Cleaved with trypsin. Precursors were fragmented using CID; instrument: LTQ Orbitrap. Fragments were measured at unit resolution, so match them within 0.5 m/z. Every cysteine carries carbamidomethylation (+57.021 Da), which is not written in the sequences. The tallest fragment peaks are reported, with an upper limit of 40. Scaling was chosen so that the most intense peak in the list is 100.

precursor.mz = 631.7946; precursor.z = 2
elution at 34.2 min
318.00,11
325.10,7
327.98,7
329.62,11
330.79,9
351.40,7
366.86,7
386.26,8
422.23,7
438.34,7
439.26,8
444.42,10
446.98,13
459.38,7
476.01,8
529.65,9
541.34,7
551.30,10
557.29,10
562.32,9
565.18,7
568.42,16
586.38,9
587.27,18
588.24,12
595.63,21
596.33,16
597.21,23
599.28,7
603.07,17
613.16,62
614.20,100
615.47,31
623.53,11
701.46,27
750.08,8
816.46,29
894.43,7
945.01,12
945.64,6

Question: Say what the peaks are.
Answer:
b3: 318.00
y5(2+): 351.40
b4: 446.98
y8(2+): 529.65
b5: 562.32
y4-NH3: 587.27
y5: 701.46
y6: 816.46

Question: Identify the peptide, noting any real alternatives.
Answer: GFLEDPEWNR (99%)

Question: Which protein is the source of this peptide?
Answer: Twitching motility protein (Amuc_0165, B2ULW5), residues 61 to 70.